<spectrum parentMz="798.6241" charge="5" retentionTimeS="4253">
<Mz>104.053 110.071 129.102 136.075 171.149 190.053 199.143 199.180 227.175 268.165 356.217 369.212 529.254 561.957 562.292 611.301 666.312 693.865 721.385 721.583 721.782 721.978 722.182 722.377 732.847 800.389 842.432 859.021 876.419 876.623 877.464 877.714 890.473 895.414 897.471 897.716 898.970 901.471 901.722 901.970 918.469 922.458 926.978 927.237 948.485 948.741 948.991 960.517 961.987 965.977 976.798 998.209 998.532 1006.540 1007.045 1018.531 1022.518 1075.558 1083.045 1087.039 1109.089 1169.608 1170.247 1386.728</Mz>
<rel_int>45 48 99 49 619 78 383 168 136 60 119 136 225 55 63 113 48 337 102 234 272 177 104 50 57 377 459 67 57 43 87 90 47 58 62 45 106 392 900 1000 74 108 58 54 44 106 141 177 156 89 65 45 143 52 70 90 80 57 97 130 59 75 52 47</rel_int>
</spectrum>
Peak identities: Imm-H at 110.07; a2 at 171.15; b2 at 199.14; b3-H2O at 268.17; b4-H2O at 369.21; y4 at 529.25; y15(3+) at 561.96; y15(3+) 13C at 562.29; PPSVTE internal at 611.30; y5 at 666.31; y12(2+) at 693.87; y15(2+) at 842.43; y7 at 895.41; y16(2+) at 898.97; y27(3+) at 998.21; y18(2+) at 1006.54; y18(2+) 13C at 1007.05; y12 at 1386.73
Proposed peptide: VVSTPPSVTEPPEKELSTVSKLPAEPPALLQTHPPC(+57.02)R
Confidence: good, 90%
Alternative assignments: nothing close
Mods: carbamidomethylation on C36 | Calculated monoisotopic mass: 3988.0980 Da | Precursor error: -3.5 ppm | Intensity explained: 30% | From protein: A-kinase anchor protein 1, mitochondrial (AKAP1, Q92667) | Organism: Homo sapiens | Observed mass: 3988.084 Da

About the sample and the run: The sample derives from Homo sapiens. Experimental condition: extract: whole proteome; method: triplex SILAC (light/medium/heavy), basic reversed-phase fractionation, Q Exactive; silac mix: light lenalidomide 1 uM, medium lenalidomide 10 uM, heavy DMSO; fraction: 13. Peptides were generated by digestion with trypsin. Peptides were fragmented with HCD.